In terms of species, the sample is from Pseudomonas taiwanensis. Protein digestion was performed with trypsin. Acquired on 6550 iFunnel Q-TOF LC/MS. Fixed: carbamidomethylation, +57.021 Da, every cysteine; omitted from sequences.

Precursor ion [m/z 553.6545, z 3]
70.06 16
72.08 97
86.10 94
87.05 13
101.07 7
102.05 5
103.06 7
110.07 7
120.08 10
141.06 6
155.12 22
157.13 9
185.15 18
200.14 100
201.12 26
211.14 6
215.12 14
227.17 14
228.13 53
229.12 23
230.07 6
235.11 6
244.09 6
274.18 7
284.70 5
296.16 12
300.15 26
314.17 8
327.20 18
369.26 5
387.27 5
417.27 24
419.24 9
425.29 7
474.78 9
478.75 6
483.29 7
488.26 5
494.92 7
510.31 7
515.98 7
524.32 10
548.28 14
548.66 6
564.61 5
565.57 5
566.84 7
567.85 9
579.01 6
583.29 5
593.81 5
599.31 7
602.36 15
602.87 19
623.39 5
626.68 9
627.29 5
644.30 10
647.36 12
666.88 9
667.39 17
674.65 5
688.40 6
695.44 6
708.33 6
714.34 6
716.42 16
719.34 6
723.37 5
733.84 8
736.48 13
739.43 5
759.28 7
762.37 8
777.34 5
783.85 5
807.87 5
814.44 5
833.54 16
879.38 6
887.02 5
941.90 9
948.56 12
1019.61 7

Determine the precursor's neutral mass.
Taking the proton mass 1.00728 off the m/z and then multiplying by 3 gives 1657.942 Da.

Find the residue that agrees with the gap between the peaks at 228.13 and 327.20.
Gap 99.07: valine (V), residue mass 99.07.

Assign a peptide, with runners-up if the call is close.
NLVEALADPLVHLVR
Match confidence: 0.99

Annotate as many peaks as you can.
70.06 P immonium | 72.08 V immonium | 86.10 L/I immonium | 87.05 a1 | 102.05 E immonium | 110.07 H immonium | 200.14 a2 | 201.12 VE-CO internal | 228.13 b2 | 229.12 VE internal | 274.18 y2 | 296.16 EAL-H2O internal | 300.15 VEA internal | 314.17 EAL internal | 327.20 b3 | 369.26 y3-H2O | 387.27 y3 | 417.27 y7++ | 474.78 y8++ | 510.31 y9++ | 524.32 y4 | 566.84 y10++ | 602.36 y11++ | 623.39 y5 | 666.88 y12++ | 716.42 y13++ | 736.48 y6 | 833.54 y7 | 948.56 y8 | 1019.61 y9

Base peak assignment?
Assignment for m/z 200.14: a2, i.e. the first 2 residues (NL), charge 1+, minus CO.